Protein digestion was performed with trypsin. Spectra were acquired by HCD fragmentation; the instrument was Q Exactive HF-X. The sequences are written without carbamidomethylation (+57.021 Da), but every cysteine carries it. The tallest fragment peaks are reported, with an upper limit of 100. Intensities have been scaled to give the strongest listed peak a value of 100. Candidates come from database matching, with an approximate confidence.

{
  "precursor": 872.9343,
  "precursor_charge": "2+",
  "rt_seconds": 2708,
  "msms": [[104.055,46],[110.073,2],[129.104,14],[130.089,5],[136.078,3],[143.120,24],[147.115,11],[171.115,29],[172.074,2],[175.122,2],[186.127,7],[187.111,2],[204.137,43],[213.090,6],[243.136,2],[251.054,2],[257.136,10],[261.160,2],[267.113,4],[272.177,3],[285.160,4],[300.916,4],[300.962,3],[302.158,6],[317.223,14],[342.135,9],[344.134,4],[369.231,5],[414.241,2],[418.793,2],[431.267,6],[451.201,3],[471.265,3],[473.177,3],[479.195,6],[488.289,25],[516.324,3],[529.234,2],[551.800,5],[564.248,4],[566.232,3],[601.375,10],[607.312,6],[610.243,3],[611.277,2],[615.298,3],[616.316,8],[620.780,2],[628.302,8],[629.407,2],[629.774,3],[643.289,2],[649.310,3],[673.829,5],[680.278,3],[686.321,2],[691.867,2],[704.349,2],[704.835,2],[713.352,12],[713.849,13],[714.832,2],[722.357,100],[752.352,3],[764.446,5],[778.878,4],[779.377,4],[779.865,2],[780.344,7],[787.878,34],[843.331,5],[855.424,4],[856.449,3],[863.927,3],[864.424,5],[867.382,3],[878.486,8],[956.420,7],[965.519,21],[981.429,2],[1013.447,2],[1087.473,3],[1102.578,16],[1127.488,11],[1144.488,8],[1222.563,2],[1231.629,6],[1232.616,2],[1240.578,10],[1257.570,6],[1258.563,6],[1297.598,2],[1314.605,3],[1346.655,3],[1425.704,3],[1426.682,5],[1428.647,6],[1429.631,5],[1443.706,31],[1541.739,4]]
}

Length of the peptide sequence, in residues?
Its length is 16 residues.

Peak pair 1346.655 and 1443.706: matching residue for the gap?
The separation is 97.051, consistent with proline (P) at residue mass 97.053.

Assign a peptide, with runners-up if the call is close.
GIMPDEHSNYLGNIGK
Estimated confidence: firm

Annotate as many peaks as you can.
imm M at 104.06 | imm H at 110.07 | y1-H2O at 129.10 | y1-NH3 at 130.09 | imm Y at 136.08 | a2 at 143.12 | y1 at 147.12 | b2 at 171.12 | internal GN at 172.07 | y2-H2O at 186.13 | y2-NH3 at 187.11 | y2 at 204.14 | internal PD at 213.09 | internal EH at 267.11 | internal LGN at 285.16 | b3 at 302.16 | y3 at 317.22 | internal PDE at 342.14 | internal MPD at 344.13 | y4-NH3 at 414.24 | y4 at 431.27 | y5-NH3 at 471.27 | internal MPDE at 473.18 | internal PDEH at 479.20 | y5 at 488.29 | internal PDEHS at 566.23 | y6 at 601.38 | y11-H2O^2+ at 607.31 | y11^2+ at 616.32 | b11-NH3^2+ at 620.78 | b6 at 643.29 | y12^2+ at 673.83 | internal PDEHSN at 680.28 | y13-H2O^2+ at 713.35 | y13-NH3^2+ at 713.85 | y13^2+ at 722.36 | a7 at 752.35 | y7 at 764.45 | y14-H2O^2+ at 778.88 | y14-H2O^2+ iso1 at 779.38 | b7 at 780.34 | y14^2+ at 787.88 | precursor-H2O^2+ at 863.93 | precursor-NH3^2+ at 864.42 | b8 at 867.38 | y8 at 878.49 | y9 at 965.52 | b9 at 981.43 | y10 at 1102.58 | b10 at 1144.49 | y11 at 1231.63 | b11 at 1257.57 | b11 iso1 at 1258.56 | b12 at 1314.61 | y12 at 1346.66 | y13-H2O at 1425.70 | y13-NH3 at 1426.68 | b13 at 1428.65 | y13 at 1443.71 | b14 at 1541.74

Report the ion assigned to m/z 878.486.
What appears at m/z 878.486 is y8, namely the last 8 residues (NYLGNIGK), charge 1+.

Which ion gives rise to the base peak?
The peak at m/z 722.357 is assigned to y13^2+, which represents the last 13 residues (PDEHSNYLGNIGK), charge 2+.

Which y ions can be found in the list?
y1, y2, y3, y4, y5, y6, y7, y8, y9, y10, y11, y12, y13 and y14.